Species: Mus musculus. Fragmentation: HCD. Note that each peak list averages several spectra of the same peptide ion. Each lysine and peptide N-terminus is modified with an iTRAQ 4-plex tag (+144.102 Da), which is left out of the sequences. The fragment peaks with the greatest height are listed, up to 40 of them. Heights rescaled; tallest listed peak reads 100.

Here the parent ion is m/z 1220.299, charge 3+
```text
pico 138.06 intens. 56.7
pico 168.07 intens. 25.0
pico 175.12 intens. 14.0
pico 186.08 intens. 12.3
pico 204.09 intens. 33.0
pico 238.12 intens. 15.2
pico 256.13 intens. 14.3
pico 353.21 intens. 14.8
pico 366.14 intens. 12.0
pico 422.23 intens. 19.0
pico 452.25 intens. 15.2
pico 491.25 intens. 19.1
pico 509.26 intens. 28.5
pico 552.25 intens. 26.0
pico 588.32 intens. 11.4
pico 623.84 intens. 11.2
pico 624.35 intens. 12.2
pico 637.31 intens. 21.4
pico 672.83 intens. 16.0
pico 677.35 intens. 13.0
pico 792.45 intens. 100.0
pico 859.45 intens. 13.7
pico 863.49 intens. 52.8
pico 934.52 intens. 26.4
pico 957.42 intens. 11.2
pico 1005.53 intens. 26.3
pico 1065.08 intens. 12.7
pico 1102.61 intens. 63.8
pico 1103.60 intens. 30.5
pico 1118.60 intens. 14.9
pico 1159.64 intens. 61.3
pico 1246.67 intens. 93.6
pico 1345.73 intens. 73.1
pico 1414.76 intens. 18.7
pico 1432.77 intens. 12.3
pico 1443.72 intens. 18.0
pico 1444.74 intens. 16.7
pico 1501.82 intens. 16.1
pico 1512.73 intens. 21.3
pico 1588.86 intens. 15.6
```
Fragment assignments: {"175.12": "y1", "792.45": "y7", "863.49": "y8", "934.52": "y9", "1102.61": "y11", "1159.64": "y12", "1246.67": "y13", "623.84": "y13^2", "1345.73": "y14", "1501.82": "y16", "1588.86": "y17", "1065.08": "y23^2", "353.21": "b2", "552.25": "b9^2", "637.31": "b11^2", "672.83": "b12^2", "1443.72": "b13", "422.23": "b3-18", "509.26": "b4-98", "677.35": "b6-98", "1118.60": "b10-98", "588.32": "b11-98^2", "1432.77": "b14-98", "1512.73": "b14-18", "238.12": "internal PAS-18", "256.13": "internal PAS", "1444.74": "b13 isotope"}
Peptide: AHSS(+79.97)PASLQLGAVSPGTLTASGVVSGPAAAPAAQHLR
Estimated probability: 60%
Alternatives: AHS(+79.97)SPASLQLGAVSPGTLTASGVVSGPAAAPAAQHLR (prob. 40%)